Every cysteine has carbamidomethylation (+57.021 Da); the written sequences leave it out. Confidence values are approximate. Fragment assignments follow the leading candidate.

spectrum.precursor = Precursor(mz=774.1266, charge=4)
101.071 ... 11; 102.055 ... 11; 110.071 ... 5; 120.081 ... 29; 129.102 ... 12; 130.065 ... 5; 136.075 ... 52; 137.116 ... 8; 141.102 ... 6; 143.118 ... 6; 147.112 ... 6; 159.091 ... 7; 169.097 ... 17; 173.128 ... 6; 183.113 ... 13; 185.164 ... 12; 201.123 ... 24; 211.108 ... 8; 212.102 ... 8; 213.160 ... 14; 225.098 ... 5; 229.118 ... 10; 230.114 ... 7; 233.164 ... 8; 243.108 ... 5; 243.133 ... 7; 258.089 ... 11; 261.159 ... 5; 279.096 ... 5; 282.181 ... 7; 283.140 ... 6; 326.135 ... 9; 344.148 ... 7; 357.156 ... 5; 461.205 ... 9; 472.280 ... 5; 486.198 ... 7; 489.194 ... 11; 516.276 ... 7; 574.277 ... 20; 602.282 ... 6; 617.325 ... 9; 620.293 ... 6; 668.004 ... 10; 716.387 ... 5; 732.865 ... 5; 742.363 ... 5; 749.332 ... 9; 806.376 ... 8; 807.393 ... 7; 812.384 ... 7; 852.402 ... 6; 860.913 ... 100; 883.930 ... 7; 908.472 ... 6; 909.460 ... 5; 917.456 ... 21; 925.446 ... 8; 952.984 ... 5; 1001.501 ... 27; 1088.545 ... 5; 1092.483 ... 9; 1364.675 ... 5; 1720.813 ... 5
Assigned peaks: y1 +K 147.112, y6 516.276, y7 +T 617.325, y8 +V 716.387, y11 +DEK 1088.545, y13 +EF 1364.675, y15(2+) +CV 812.384, y16 +P 1720.813, y16(2+) 860.913, y16(3+) 574.277, y17(2+) +L 917.456, y18(2+) +A 952.984, y19(2+) +P 1001.501, y19(3+) 668.004, b2 +EV 229.118, b3 +D 344.148, b5 +YL 620.293, b6 +E 749.332, b9 +TQN 1092.483, y1-H2O 129.102, y16-NH3(2+) 852.402, b2-H2O 211.108, b3-H2O 326.135, b4-H2O 489.194, b5-H2O 602.282, a1 102.055, a2 201.123, internal-PA-CO 141.102, internal-PA 169.097, internal-NP 212.102, internal-TQ 230.114, internal-QN 243.108, internal-LE 243.133, internal-PC 258.089, internal-DY 279.096, internal-PAL 282.181, internal-NPA 283.140, internal-PCV 357.156, internal-PCVE 486.198, Imm-Q 101.071, Imm-F 120.081, Imm-Y 136.075
Candidate: EVDYLETQNPALPCVEFDEKVTGGPGTK
Conf.: 99%
Other candidates: none in contention
Error: +4.0 ppm
Matched intensity: 77%
Source protein: Olfactomedin-like protein 3 (OLFML3, Q9NRN5)
Location: 93-120
Precursor neutral mass: 3092.477 Da
Order taken from the database: E1-V2, Y4-L5, T7-N9, C14-V15, E16-F17, D18-K20, G23-T27

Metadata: Species of origin: Homo sapiens. Experimental condition: material: prostate tissue (FFPE radical prostatectomy); extract: whole cell protein extract, SAX fractionated; method: Super-SILAC spike-in reference, Q Exactive. Enzyme used for proteolysis: trypsin. Fragmented by HCD.